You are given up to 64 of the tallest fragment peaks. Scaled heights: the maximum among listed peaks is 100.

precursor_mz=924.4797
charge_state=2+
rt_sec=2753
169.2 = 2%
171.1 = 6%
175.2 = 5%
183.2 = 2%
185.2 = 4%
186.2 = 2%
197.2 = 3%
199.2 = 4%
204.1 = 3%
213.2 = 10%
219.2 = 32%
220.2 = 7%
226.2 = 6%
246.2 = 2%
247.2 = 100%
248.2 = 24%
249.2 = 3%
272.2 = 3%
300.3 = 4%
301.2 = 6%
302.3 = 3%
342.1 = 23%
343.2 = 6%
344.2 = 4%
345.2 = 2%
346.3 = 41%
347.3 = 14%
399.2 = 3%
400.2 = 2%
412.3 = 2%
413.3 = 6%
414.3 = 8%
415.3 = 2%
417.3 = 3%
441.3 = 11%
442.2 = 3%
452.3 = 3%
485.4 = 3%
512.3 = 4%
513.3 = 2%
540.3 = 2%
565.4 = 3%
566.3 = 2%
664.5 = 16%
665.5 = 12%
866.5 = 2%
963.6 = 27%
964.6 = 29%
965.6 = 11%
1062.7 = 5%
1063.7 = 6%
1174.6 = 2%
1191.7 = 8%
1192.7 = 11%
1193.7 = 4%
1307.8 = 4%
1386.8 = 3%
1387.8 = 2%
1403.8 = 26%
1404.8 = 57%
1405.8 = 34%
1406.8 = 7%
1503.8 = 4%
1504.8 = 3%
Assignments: y1 175.2; a2 219.2; b2 247.2; y2-NH3 272.2; b3 346.3; a4 417.3; y3 452.3; y4 565.4; y5 664.5; y7 866.5; y8 963.6; b9-H2O 964.6; b9-H2O M+1 965.6; y9 1062.7; y10-NH3 1174.6; y10 1191.7; y12-NH3 1386.8; y12-NH3 M+1 1387.8; y12 1403.8
Call: VFVVPDEVPSDVLYNR (near certain)
Molecular formula: C85H130N20O26; Precursor error: -0.9 ppm; Backbone bonds with an ion: 11 of 15; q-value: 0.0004; Protein: Hexamerin 70b (Hex70b, Q6J4Q1); Protein positions: 563-578; Protein's organism: Apis mellifera; Measured neutral mass: 1846.945 Da

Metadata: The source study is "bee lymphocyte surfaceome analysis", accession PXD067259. The sample is from Apis mellifera. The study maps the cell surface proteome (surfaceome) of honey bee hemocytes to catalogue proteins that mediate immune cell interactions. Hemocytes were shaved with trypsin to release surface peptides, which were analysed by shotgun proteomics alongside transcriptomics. Conditions of this sample: material: hemocytes; extract: cell-surface tryptic shaving peptides. Proteins were digested with trypsin. Fragmentation: HCD; instrument: Orbitrap Exploris 240. Low-resolution MS/MS; allow 0.5 m/z on fragment masses.